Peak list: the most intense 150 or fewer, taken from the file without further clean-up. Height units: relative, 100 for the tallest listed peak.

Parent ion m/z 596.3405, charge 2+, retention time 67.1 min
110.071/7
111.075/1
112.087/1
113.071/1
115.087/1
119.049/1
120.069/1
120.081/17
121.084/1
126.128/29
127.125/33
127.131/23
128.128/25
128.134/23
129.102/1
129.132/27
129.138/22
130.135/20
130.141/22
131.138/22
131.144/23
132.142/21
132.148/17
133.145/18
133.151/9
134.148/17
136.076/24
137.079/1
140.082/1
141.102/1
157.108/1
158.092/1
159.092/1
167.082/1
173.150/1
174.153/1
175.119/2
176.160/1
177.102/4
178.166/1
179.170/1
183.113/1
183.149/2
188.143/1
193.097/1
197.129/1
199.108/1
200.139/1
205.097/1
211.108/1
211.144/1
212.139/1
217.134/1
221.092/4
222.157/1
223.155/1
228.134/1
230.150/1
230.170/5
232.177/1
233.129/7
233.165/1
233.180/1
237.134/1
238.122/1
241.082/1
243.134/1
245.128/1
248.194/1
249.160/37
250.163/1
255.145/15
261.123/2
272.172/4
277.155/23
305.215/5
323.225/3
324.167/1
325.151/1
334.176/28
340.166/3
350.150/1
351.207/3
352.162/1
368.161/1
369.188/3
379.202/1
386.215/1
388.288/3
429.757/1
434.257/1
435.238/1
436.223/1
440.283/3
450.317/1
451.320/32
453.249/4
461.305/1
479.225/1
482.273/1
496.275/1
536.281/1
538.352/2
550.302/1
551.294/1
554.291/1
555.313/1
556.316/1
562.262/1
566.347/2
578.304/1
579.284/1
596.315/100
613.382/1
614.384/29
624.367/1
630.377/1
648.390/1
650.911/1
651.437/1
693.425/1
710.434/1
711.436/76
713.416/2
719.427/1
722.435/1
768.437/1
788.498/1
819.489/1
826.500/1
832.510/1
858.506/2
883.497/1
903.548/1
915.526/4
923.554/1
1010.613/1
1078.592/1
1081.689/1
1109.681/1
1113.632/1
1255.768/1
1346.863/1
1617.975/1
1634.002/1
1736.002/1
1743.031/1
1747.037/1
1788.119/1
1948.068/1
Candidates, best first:
- LYGFPYK(tmtpro) (confidence 0.95)
Modified residues: a TMTpro tag on K7; Calculated monoisotopic mass: 1190.6660 Da; Matched intensity: 75%; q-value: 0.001; Order taken from the database: none
Fragment annotation: 711.436 y3 | 249.160 a2 | 127.125 reporter ion | 451.320 y1 | 126.128 reporter ion | 614.384 y2 | 334.176 b3 | 129.132 reporter ion | 128.128 reporter ion | 136.076 Imm-Y | 131.144 reporter ion | 127.131 reporter ion | 128.134 reporter ion | 277.155 b2 | 130.141 reporter ion | 129.138 reporter ion | 131.138 reporter ion | 132.142 reporter ion | 130.135 reporter ion | 133.145 reporter ion | 132.148 reporter ion | 134.148 reporter ion | 120.081 Imm-F | 133.151 reporter ion | 233.129 int(PY-CO) | 305.215 tag ion | 915.526 y5 | 177.102 int(GF-CO) | 221.092 int(YG) | 261.123 int(PY) | 858.506 y4 | 250.163 a2 M+1 | 693.425 y3-H2O | 368.161 int(YGF) | 217.134 int(FP-CO) | 429.757 y4(2+) | 121.084 Imm-F M+1 | 245.128 int(FP) | 137.079 Imm-Y M+1 | 193.097 int(YG-CO) | 205.097 int(GF) | 1078.592 y6

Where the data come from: Species sampled: Rattus norvegicus. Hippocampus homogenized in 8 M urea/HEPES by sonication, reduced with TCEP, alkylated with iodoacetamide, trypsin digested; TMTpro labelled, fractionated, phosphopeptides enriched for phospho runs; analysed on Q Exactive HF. Protein digestion was performed with trypsin. Data acquired on Q Exactive HF.